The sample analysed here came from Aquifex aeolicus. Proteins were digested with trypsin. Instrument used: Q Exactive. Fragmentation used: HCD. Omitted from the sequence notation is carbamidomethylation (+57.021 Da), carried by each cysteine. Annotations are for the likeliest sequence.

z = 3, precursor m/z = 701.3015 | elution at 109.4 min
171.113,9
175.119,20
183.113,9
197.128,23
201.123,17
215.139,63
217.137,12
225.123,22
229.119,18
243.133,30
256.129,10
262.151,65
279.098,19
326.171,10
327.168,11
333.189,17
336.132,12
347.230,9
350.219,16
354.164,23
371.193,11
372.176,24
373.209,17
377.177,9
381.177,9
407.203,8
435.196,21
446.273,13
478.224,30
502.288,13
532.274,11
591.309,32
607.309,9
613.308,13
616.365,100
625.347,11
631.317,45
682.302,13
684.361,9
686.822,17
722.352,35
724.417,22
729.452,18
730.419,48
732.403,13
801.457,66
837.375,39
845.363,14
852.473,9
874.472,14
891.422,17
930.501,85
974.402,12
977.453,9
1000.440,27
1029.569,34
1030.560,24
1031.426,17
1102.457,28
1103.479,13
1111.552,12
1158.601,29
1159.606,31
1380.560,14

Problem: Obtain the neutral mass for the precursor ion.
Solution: 2100.883 Da, where the mass equals 3 times (m/z − 1.00728).

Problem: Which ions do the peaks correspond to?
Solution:
175.12 y1+ +R
262.15 y2+ +S
377.18 y3+ +D
478.22 y4+ +T
591.31 y5+ +L
722.35 y6+ +M
837.38 y7+ +D
1000.44 y8+ +Y
682.30 b6+
845.36 b7+ +Y
974.40 b8+ +E
1031.43 b9+ +G
1102.46 b10+ +A
1380.56 b12+ +YD
217.14 a2+

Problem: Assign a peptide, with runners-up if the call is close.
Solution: MIEHGNYEGAYDMLTDSR
Estimated confidence: 99%
Other possibilities: -

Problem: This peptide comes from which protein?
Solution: Uncharacterized protein aq_2175 (aq_2175, O67924), residues 187 to 204.